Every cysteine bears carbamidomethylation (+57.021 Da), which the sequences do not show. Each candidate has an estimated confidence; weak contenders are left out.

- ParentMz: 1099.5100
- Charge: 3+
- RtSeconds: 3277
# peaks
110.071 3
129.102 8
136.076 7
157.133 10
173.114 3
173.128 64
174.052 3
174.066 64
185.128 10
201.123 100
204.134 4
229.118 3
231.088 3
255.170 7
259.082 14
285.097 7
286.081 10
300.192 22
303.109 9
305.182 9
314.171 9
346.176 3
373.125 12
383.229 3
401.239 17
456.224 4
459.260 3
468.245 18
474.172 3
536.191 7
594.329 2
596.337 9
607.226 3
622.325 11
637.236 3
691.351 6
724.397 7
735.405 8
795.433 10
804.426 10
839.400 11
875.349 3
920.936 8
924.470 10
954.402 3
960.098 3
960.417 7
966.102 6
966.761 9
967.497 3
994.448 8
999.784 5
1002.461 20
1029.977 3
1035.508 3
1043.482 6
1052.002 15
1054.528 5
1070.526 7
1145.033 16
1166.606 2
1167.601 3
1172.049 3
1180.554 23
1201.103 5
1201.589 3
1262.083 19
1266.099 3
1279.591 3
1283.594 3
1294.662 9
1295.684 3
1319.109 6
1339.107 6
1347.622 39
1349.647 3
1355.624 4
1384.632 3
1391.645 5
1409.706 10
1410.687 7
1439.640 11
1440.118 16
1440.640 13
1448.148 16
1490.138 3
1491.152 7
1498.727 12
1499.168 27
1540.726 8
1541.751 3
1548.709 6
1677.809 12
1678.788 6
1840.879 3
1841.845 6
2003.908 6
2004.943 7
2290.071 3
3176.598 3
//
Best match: SLVTW[Oxidation]GNYAWVYYHMDQLEEAQKYTGK
Estimated confidence: 90%
Molecular formula: C152H214N36O45S
Calculated mass: 3295.5285 Da
Precursor mass error: -6.1 ppm
Explained intensity: 56%
Taxon: Homo sapiens
Stretches of unproven order: S1-L2, L18-E19, G26-K27
Assignments: y2+ at 204.134 | y3+ at 305.182 | y4+ at 468.245 | y5+ at 596.337 | y6+ at 724.397 | y7+ at 795.433 | y8+ at 924.470 | y10+ at 1166.606 | y11+ at 1294.662 | y12+ at 1409.706 | y13+ at 1540.726 | y14+ at 1677.809 | y14++ at 839.400 | y15++ at 920.936 | y16+ at 2003.908 | y16++ at 1002.461 | y17++ at 1052.002 | y18++ at 1145.033 | y19++ at 1180.554 | y20++ at 1262.083 | y21++ at 1319.109 | y22++ at 1347.622 | y24++ at 1499.168 | y24+++ at 999.784 | y25++ at 1548.709 | b2+ at 201.123 | b3+ at 300.192 | b4+ at 401.239 | y1-H2O+ at 129.102 | y9-H2O+ at 1035.508 | y17-NH3++ at 1043.482 | y19-NH3++ at 1172.049 | y22-NH3++ at 1339.107 | b4-H2O+ at 383.229 | a2+ at 173.128 | immonium H at 110.071 | immonium Y at 136.076 | y10+ iso1 at 1167.601

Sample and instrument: Sampled organism(s): Homo sapiens. The digesting enzyme was trypsin. Fragmentation was done with HCD.